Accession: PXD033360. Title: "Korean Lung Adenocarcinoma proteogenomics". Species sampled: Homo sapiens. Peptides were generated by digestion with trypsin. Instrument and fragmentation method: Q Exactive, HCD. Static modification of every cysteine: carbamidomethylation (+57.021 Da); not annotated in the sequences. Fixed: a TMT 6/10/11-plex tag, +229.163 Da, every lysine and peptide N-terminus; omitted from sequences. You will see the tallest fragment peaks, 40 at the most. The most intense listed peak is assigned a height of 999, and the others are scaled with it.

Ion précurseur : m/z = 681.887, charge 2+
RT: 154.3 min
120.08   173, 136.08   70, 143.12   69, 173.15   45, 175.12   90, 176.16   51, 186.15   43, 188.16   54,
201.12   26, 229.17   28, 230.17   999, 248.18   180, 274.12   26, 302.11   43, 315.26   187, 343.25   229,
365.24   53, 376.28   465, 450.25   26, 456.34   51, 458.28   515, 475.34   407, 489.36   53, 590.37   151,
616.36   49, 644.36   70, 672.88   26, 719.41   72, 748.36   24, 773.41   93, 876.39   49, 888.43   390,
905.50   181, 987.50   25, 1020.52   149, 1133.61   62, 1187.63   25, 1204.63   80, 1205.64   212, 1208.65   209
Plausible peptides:
1) LDWEDVK (0.99)
Formula: C57[13C]8H101N11[15N]2O18
Share of listed intensity explained: 71%
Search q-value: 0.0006
Protein's organism: Homo sapiens
Neutral mass: 1361.759 Da
Stretches of unproven order: none
What each peak is:
| m/z | ion |
|---|---|
| 376.28 | y1 +K |
| 475.34 | y2 +V |
| 590.37 | y3 +D |
| 719.41 | y4 +E |
| 905.50 | y5 +W |
| 1020.52 | y6 +D |
| 343.25 | b1 +L |
| 458.28 | b2 +D |
| 644.36 | b3 +W |
| 773.41 | b4 +E |
| 888.43 | b5 +D |
| 987.50 | b6 +V |
| 315.26 | a1 |
| 616.36 | a3 |
| 672.88 | prec-H2O(2+) |
| 274.12 | internal-DW-CO |
| 302.11 | internal-DW |
| 230.17 | tag ion |